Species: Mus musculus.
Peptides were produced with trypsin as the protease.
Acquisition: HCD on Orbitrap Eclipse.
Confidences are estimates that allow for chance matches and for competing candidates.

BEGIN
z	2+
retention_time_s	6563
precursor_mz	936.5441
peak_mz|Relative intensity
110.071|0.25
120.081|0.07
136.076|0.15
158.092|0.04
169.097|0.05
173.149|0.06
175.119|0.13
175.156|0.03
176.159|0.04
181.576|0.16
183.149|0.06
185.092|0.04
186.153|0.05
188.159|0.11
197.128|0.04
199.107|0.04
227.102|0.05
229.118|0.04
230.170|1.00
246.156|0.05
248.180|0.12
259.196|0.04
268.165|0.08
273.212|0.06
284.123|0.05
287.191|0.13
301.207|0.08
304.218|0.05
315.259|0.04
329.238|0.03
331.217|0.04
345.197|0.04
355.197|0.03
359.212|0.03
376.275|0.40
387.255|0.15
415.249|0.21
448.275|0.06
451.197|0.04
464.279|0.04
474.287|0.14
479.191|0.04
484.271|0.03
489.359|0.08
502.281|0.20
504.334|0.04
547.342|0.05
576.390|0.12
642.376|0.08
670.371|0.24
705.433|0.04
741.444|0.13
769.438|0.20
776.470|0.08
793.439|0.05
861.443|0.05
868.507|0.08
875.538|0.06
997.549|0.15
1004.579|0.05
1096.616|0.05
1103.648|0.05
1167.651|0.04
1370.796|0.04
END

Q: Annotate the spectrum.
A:
ion	m/z
internal-PA	169.097
internal-SP	185.092
internal-VE	229.118
intact tag	230.170
a1+	259.196
internal-PAV	268.165
b1+	287.191
internal-SPAV	355.197
y1+	376.275
a2+	387.255
b2+	415.249
a3+	474.287
b3-H2O+	484.271
y2+	489.359
b3+	502.281
y3+	576.390
a5+	642.376
b5+	670.371
y4+	705.433
a6+	741.444
b6+	769.438
y5+	776.470
b7+	868.507
y6+	875.538
b8+	997.549
y7+	1004.579
b9+	1096.616
y8+	1103.648
b10+	1167.651
y11+	1370.796

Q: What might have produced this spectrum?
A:
1. (+229.16)-GQSPAVVEVAESLK(+229.16) - 99%

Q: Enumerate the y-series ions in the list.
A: y1, y2, y3, y4, y5, y6, y7, y8 and y11.